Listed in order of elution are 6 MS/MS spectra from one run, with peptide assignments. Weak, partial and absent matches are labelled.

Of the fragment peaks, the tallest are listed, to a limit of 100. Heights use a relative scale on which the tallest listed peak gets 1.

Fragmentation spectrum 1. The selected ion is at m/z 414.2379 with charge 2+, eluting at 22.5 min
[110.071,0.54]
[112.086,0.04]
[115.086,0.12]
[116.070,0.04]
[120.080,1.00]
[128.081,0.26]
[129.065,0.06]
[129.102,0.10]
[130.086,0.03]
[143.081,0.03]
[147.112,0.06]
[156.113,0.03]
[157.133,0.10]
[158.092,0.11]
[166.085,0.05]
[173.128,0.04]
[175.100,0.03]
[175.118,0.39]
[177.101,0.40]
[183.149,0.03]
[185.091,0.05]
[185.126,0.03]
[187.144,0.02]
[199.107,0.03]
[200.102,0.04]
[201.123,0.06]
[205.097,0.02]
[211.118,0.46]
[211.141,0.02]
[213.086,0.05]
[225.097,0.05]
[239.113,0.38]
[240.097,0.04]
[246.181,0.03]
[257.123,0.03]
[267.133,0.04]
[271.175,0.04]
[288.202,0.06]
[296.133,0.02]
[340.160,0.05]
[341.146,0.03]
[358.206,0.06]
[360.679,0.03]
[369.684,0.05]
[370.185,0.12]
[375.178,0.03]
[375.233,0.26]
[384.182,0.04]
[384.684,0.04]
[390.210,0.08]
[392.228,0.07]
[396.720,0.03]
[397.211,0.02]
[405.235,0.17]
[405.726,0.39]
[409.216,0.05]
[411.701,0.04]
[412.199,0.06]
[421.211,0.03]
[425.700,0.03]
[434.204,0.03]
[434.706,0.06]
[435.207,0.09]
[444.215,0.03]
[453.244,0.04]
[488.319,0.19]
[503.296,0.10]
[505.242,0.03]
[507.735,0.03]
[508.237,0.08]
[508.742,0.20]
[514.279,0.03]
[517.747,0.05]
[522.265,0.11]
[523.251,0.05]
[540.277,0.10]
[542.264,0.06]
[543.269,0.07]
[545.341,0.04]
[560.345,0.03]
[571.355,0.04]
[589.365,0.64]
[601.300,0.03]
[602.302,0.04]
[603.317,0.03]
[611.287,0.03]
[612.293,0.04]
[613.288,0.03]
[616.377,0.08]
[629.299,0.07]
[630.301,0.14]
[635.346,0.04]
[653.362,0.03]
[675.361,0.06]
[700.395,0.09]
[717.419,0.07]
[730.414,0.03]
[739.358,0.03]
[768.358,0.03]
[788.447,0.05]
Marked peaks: 112.086 (Imm-R-NH3), 158.092 (y1-NH3), 175.118 (y1), 239.113 (b2-H2O), 240.097 (b2-NH3), 257.123 (b2), 271.175 (y2-NH3), 288.202 (y2), 340.160 (b3), 358.206 (y3-NH3), 375.233 (y3), 405.235 (parent-H2O++), 405.726 (parent-NH3++), 453.244 (b4), 488.319 (y4), 522.265 (b5-H2O), 523.251 (b5-NH3), 540.277 (b5), 571.355 (y5), 635.346 (b6-H2O), 653.362 (b6)
Top candidate: QQT(-h2o)LSLR
Match probability: 0.25
Other contenders: none found

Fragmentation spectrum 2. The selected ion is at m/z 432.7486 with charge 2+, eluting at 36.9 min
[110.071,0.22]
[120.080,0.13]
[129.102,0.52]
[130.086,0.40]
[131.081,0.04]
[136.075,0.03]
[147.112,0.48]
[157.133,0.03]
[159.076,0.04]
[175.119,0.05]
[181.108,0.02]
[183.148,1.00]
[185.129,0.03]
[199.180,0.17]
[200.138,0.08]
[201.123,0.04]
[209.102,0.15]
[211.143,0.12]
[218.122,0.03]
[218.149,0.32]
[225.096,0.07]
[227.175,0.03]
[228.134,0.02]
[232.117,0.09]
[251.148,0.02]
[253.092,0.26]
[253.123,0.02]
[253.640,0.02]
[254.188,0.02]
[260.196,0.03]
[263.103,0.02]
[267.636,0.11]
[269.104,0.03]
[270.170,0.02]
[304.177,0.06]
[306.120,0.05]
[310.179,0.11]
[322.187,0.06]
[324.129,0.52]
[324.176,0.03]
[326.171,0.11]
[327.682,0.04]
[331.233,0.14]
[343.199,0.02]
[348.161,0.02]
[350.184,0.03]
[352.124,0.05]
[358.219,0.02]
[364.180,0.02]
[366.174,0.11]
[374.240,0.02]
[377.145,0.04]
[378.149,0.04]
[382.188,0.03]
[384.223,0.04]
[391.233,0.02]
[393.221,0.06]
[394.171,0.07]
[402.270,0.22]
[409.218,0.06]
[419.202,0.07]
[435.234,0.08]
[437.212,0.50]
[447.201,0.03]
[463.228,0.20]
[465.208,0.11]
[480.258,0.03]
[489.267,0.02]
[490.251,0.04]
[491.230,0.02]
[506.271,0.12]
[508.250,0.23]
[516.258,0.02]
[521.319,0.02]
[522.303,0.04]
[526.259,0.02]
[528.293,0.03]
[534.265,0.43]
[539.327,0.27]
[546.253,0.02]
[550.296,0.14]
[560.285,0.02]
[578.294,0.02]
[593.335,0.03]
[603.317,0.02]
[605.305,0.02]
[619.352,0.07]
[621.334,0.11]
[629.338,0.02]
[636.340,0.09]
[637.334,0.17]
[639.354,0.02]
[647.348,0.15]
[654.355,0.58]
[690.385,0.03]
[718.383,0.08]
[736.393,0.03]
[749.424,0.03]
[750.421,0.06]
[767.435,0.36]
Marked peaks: 110.071 (Imm-H), 129.102 (y1-H2O), 130.086 (y1-NH3), 147.112 (y1), 157.133 (internal-AL-CO), 181.108 (internal-HA-CO), 183.148 (a2), 185.129 (internal-AL), 200.138 (y2-H2O), 201.123 (y2-NH3), 209.102 (internal-HA), 211.143 (b2), 218.149 (y2), 225.096 (internal-DH-CO), 232.117 (b4++), 253.092 (internal-DH), 267.636 (b5++), 270.170 (y5++), 322.187 (internal-HAL), 324.129 (internal-DHA), 324.176 (b6++), 326.171 (b3), 327.682 (y6++), 331.233 (y3), 366.174 (internal-IDH), 384.223 (y7++), 393.221 (internal-HALA), 402.270 (y4), 435.234 (a4), 437.212 (internal-IDHA), 463.228 (b4), 506.271 (a5), 516.258 (b5-H2O), 522.303 (y5-NH3), 534.265 (b5), 539.327 (y5), 619.352 (a6), 629.338 (b6-H2O), 636.340 (y6-H2O), 637.334 (y6-NH3), 647.348 (b6), 654.355 (y6), 718.383 (b7), 749.424 (y7-H2O), 767.435 (y7)
Top candidate: PIDHALAK
Match probability: 0.99
Other contenders: none found
Share of listed intensity explained: 78%
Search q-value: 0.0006

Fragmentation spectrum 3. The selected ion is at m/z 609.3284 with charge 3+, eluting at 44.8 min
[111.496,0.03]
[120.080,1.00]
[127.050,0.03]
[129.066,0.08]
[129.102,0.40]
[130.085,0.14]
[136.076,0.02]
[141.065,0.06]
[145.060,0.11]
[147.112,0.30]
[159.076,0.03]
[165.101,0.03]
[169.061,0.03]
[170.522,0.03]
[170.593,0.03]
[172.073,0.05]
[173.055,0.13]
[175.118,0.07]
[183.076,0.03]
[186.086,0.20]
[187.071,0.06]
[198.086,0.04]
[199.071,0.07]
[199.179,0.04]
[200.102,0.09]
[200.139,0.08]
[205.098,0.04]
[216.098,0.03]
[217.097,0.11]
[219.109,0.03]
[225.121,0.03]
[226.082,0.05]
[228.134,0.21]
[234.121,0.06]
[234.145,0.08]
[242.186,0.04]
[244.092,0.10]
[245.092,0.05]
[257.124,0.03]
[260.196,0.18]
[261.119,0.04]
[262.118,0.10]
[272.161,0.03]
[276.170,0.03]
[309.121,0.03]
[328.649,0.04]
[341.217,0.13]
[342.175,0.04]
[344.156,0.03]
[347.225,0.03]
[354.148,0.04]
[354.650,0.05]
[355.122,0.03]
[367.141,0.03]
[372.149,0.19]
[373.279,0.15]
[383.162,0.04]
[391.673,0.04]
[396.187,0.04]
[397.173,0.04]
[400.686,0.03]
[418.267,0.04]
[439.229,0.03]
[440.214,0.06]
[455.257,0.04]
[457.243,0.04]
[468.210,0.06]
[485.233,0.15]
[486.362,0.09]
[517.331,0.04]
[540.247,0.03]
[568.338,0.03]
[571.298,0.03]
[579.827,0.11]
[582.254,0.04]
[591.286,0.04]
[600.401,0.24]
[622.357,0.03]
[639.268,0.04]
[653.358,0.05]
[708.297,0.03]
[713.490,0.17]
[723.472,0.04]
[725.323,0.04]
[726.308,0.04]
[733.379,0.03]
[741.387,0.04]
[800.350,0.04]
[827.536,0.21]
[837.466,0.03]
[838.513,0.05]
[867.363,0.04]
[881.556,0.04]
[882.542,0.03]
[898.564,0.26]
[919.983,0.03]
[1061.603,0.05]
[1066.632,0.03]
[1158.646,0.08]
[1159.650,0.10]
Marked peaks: 129.102 (y1-H2O), 130.085 (y1-NH3), 145.060 (a2), 147.112 (y1), 173.055 (b2), 216.098 (a3), 226.082 (b3-H2O), 242.186 (y2-H2O), 244.092 (b3), 257.124 (internal-GAQ), 260.196 (y2), 341.217 (internal-LNL), 342.175 (internal-NLN), 344.156 (a4), 355.122 (b4-NH3), 372.149 (b4), 373.279 (y3), 455.257 (internal-NLNL), 468.210 (b5-NH3), 485.233 (b5), 486.362 (y4), 582.254 (b6-NH3), 600.401 (y5), 639.268 (b7-NH3), 713.490 (y6), 725.323 (b8-H2O), 726.308 (b8-NH3), 800.350 (b9), 827.536 (y7), 898.564 (y8), 1066.632 (y10-NH3)
Top candidate: N(deam)GAQLNGSGQANLNLLLK
Match probability: 0.90
Other contenders: none found
Share of listed intensity explained: 44%
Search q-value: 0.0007

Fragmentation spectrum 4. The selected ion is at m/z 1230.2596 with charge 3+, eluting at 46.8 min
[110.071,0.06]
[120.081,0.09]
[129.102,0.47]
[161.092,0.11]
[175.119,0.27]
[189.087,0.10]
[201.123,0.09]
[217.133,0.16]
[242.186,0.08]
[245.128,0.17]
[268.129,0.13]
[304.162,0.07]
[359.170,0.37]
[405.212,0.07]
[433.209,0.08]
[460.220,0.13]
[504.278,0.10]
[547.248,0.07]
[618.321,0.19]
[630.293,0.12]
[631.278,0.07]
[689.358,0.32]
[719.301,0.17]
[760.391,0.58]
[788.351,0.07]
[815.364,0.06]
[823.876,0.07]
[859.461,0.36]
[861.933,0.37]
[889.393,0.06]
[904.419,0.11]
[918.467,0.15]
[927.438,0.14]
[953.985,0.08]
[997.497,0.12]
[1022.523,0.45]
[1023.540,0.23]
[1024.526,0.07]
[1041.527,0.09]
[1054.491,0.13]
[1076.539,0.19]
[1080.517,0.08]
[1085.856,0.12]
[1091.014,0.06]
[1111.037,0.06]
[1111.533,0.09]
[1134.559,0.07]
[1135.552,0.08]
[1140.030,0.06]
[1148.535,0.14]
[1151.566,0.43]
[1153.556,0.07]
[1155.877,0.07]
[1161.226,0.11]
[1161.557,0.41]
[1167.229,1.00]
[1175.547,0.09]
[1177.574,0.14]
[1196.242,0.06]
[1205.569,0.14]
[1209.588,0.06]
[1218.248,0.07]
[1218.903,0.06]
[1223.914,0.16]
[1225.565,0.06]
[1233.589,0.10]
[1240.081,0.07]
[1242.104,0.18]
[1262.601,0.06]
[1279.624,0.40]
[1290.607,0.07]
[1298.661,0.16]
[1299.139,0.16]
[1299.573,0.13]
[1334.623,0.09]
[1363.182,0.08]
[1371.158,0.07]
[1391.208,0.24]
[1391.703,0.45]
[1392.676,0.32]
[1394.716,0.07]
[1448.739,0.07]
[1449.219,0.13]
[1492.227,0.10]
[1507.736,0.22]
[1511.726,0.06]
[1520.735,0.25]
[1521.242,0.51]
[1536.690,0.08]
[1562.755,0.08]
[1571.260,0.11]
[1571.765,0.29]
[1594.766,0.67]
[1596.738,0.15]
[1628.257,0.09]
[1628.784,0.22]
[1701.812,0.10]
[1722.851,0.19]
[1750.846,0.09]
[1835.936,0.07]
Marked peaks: 120.081 (Imm-F), 161.092 (a2), 175.119 (y1), 189.087 (b2), 201.123 (internal-SL), 217.133 (internal-PF-CO), 242.186 (internal-KI), 245.128 (internal-PF), 268.129 (b3-H2O), 304.162 (y2), 359.170 (internal-PFN), 405.212 (a4), 433.209 (b4), 460.220 (internal-PFNT), 504.278 (y4), 547.248 (b5), 618.321 (y5), 630.293 (b6-H2O), 631.278 (b6-NH3), 689.358 (y6), 760.391 (y7), 859.461 (y8), 861.933 (y15++), 918.467 (y16++), 953.985 (y17++), 997.497 (y18++), 1022.523 (y9), 1076.539 (y20++), 1091.014 (b22++), 1134.559 (y10-NH3), 1135.552 (y10-NH3 M+1), 1140.030 (b23-NH3++), 1148.535 (b23++), 1151.566 (y10), 1167.229 (y33+++), 1177.574 (y22++), 1196.242 (y34+++), 1205.569 (b12), 1223.914 (parent-H2O+++), 1233.589 (y23-NH3++), 1242.104 (y23++), 1262.601 (y11-NH3), 1279.624 (y11), 1334.623 (b13), 1391.208 (y26++), 1391.703 (y26++ M+1), 1492.227 (y28++), 1507.736 (y13), 1511.726 (y29-H2O++), 1520.735 (y29++), 1521.242 (y29++ M+1), 1536.690 (b15), 1562.755 (y30-NH3++), 1571.260 (y30++), 1571.765 (y30++ M+1), 1594.766 (y14), 1628.257 (y31++), 1701.812 (y32++), 1722.851 (y15), 1835.936 (y16)
Top candidate: TSPFNTGSDGKIESDASSALKSDLQEYVAANSLER selected as M+1
Match probability: 0.99
Other contenders: none found
Share of listed intensity explained: 71%
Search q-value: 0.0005

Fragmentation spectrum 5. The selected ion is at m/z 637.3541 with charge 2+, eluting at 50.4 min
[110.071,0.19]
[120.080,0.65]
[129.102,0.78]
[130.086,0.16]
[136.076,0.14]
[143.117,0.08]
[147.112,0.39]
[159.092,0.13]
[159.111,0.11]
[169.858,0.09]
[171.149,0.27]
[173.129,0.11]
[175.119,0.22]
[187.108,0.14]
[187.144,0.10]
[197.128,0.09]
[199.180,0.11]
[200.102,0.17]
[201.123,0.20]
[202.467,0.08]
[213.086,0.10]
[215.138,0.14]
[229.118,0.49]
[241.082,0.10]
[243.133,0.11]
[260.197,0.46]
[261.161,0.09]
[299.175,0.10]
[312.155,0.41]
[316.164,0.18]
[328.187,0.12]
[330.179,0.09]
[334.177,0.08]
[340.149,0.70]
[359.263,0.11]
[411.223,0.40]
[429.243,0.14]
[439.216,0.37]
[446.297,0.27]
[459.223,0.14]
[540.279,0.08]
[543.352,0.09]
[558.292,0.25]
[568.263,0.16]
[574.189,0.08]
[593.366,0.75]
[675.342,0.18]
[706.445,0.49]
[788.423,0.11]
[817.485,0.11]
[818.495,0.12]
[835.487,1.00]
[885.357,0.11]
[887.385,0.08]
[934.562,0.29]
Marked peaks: 120.080 (Imm-F), 129.102 (y1-H2O), 130.086 (y1-NH3), 147.112 (y1), 159.111 (internal-SV-CO), 187.108 (internal-SV), 201.123 (internal-EV-CO), 213.086 (a2), 215.138 (internal-EI-CO), 229.118 (internal-EV), 241.082 (b2), 243.133 (internal-EI), 260.197 (y2), 261.161 (internal-IF), 312.155 (a3), 316.164 (internal-FSV-H2O), 328.187 (internal-EVV), 334.177 (internal-FSV), 340.149 (b3), 359.263 (y3), 411.223 (a4), 439.216 (b4), 446.297 (y4), 568.263 (b5), 593.366 (y5), 706.445 (y6), 817.485 (y7-H2O), 835.487 (y7), 934.562 (y8)
Top candidate: (pyro)-EEVVEIFSVLK
Match probability: 0.75
Other contenders: none found

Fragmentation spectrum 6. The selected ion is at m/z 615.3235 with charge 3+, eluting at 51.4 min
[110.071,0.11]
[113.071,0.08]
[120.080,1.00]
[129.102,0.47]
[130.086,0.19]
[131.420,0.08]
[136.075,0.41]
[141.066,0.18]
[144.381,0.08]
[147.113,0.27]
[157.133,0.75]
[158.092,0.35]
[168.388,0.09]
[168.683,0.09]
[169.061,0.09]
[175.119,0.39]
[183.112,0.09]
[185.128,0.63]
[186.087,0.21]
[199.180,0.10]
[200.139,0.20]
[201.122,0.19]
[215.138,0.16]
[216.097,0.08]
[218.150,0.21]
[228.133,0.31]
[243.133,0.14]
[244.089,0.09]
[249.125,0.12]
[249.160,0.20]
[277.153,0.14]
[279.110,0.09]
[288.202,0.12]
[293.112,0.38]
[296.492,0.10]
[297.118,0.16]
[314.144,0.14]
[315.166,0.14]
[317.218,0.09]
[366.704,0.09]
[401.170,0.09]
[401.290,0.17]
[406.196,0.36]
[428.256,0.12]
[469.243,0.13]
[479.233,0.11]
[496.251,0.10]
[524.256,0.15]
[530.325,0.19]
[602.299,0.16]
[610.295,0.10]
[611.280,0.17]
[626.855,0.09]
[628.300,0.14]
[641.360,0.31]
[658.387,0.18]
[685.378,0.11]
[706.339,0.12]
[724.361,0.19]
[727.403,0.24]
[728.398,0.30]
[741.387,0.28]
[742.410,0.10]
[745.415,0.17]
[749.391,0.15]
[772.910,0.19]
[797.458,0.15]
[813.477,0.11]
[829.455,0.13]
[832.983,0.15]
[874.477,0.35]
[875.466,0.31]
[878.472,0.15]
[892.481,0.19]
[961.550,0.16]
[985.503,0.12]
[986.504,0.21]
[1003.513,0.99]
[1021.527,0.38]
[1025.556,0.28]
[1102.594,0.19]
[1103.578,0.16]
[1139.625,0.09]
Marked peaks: no ion series assigned
Top candidate: unassigned

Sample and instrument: Protease for the digest: trypsin. Acquisition: HCD on Orbitrap Exploris 480.